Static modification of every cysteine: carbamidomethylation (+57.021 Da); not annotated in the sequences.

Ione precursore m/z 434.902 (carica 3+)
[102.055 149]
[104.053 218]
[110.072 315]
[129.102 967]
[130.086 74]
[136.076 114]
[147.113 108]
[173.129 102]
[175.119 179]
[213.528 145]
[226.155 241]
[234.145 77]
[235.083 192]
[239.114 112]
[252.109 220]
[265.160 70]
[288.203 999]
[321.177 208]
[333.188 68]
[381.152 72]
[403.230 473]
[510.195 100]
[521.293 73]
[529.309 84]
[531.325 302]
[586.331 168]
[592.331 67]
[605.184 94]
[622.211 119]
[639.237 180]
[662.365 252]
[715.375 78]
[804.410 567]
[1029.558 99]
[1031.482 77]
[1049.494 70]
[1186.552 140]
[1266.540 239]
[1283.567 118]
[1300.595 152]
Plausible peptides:
#1 THVLHEGPVTGR (probable, 90%)
Mods: none
Elemental formula: C56H91N19O17
Matched intensity: 15%
Backbone bonds with an ion: 6 of 11
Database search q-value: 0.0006
Observed mass: 1301.684 Da
Residues whose order the peaks leave open: T1-H2, V3-H5, P8-V9, T10-G11
Ion assignments: 102.055: E immonium, 110.072: H immonium, 175.119: y1, 239.114: b2, 265.160: y5²⁺, 333.188: y3, 529.309: y5, 586.331: y6, 715.375: y7

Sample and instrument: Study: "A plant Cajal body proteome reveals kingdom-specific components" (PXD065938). Organism(s): Nicotiana benthamiana. Protease for the digest: trypsin. These are deconvoluted peaks, so an ion of higher charge, the precursor included, can appear at its 1+ m/z.